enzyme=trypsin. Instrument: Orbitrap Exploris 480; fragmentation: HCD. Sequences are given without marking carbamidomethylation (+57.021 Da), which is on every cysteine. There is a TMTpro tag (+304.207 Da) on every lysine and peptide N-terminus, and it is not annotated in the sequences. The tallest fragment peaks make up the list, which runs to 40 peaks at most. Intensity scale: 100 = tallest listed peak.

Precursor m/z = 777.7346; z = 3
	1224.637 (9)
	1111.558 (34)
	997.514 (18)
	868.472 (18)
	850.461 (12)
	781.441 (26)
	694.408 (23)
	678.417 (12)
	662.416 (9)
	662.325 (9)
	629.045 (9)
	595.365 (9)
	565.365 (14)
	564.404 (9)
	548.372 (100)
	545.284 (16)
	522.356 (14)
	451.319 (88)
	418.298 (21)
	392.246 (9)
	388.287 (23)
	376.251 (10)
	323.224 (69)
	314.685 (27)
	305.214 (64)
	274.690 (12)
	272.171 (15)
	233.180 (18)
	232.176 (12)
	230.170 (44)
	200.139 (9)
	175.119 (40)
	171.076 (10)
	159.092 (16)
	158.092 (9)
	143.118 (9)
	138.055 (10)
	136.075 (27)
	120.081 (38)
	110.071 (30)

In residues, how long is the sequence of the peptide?
Residue count: 15.

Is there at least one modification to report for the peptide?
No modifications to list.

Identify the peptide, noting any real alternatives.
LFESSENIEDSNNPK (0.99)

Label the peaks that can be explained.
y2: 548.37
y1: 451.32
cleaved tag: 305.21
immonium F: 120.08
b7: 1111.56
b4: 781.44
b3: 694.41
b1: 418.30
b5: 868.47
b6: 997.51
b2: 565.37
y2^2: 274.69
b5-H2O: 850.46
y3: 662.42
b8: 1224.64

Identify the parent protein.
Protein EVI2B (EVI2B, P34910), residues 291 to 305.

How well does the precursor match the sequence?
The calculated m/z comes out at 777.7368, for an error of -2.9 ppm.

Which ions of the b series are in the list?
b1, b2, b3, b4, b5, b6, b7 and b8.